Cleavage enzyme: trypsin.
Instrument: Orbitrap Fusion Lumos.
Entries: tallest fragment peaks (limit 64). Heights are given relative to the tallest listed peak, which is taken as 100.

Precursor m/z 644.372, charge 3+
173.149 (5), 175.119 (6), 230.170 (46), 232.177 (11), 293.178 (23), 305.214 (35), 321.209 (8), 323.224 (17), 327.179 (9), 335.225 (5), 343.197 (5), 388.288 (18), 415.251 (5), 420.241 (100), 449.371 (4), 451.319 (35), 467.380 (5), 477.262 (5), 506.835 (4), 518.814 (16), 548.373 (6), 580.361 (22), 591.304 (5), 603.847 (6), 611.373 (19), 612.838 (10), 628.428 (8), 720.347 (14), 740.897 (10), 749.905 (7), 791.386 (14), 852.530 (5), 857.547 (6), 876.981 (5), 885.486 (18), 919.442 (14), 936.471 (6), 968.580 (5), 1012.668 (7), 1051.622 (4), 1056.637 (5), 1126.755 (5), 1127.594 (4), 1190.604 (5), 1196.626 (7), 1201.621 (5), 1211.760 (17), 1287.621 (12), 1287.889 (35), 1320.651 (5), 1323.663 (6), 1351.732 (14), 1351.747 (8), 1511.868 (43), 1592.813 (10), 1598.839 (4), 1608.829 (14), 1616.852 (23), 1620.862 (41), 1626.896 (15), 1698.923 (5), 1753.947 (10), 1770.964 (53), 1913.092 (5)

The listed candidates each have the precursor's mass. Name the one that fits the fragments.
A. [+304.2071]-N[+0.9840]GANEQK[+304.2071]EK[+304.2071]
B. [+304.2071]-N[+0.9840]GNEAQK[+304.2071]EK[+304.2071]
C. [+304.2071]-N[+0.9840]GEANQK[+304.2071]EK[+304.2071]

Option B: [+304.2071]-N[+0.9840]GNEAQK[+304.2071]EK[+304.2071]. Number of matched b and y ions: 11 for A, 14 for B and 11 for C.

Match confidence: confident, 99%
Fragment ions: 305.214 -> tag ion; 420.241 -> b1; 451.319 -> y1; 477.262 -> b2; 506.835 -> y3(2+); 580.361 -> y2; 591.304 -> b3; 720.347 -> b4; 740.897 -> b8(2+); 791.386 -> b5; 919.442 -> b6; 1012.668 -> y3; 1211.760 -> y5; 1351.747 -> b7; 1511.868 -> y8